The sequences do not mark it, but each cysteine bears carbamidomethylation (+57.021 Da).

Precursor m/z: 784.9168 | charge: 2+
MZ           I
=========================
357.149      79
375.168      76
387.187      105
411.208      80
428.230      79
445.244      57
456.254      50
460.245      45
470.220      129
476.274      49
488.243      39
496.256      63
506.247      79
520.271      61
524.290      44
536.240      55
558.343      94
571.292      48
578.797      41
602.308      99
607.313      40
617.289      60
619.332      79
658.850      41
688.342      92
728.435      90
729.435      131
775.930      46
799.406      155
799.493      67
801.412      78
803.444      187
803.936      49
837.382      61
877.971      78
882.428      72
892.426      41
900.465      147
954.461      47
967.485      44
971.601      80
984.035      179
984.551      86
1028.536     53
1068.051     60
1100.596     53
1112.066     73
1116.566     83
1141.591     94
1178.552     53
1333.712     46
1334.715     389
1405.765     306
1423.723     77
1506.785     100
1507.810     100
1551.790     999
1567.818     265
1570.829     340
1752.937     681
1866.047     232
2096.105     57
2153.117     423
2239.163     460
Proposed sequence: QWLLQTHWTLDK
Match confidence: probable
Mods: none; Elemental formula: C74H109N19O19; Calculated mass: 1567.8147 Da; Cleavages seen: 5 of 11; Protein: Fermitin family homolog 3 (FERMT3, Q86UX7); Location: 71-82
Labelled peaks: b3-NH3 at 411.208, b3 at 428.230, b7-H2O++ at 445.244, y4 at 476.274, y8-NH3++ at 506.247, b4-NH3 at 524.290, y10-NH3++ at 619.332, y6 at 799.406, y7 at 900.465, y8 at 1028.536, y9 at 1141.591, y11-NH3 at 1423.723
Probably mixed in: ISGETIFVTAPHEATAGIIGVNR [z=3] - b4 at 387.187, y13 at 1334.715, y14 at 1405.765, y17 at 1752.937

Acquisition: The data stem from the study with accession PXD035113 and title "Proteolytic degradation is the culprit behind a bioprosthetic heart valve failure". Derived from Homo sapiens. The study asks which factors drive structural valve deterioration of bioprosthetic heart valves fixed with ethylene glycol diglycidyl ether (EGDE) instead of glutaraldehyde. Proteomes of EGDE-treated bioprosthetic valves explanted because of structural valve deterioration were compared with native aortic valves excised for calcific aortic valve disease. Digestion: trypsin. Mass spectrometer: maXis.